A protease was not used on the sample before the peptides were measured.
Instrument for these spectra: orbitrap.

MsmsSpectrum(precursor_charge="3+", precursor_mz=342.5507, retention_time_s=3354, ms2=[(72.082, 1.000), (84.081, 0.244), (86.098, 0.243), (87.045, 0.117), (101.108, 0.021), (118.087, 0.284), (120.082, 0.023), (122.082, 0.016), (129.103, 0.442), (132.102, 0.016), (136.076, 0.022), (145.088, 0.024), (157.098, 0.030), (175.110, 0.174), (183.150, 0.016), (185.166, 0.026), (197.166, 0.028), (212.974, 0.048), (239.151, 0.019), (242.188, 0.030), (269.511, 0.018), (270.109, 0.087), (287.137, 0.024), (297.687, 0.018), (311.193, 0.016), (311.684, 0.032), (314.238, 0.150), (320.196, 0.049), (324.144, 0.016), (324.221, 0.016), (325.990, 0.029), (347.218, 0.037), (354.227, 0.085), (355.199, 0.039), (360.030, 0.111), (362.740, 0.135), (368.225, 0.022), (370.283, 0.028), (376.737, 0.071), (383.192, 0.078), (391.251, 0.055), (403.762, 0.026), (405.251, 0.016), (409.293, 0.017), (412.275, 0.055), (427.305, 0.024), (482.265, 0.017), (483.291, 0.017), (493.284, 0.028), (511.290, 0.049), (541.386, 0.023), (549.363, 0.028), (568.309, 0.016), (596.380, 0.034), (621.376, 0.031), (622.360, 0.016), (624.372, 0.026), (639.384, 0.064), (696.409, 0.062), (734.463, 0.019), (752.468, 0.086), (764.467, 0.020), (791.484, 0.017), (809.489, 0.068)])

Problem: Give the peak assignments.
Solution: 118.087: y1 +V; 175.110: y2 +G; 242.188: b2 +KL; 370.283: b3 +K; 639.384: b6 +PGD; 320.196: b6^2; 752.468: b7 +L; 376.737: b7^2; 157.098: y2-H2O; 621.376: b6-H2O; 622.360: b6-NH3; 311.193: b6-H2O^2; 311.684: b6-NH3^2; 734.463: b7-H2O; 368.225: b7-NH3^2; 101.108: a1; 270.109: internal-PGD; 383.192: internal-PGDL; 482.265: internal-PGDLV; 72.082: imm(V); 84.081: imm(K-NH3); 86.098: imm(L/I)

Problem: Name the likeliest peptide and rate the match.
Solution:
* KLKPGDLVGV, 98%

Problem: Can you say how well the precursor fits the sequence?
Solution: The calculated m/z is 342.5500, so the error is +2.1 ppm.

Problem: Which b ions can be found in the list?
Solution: b2, b3, b6 and b7.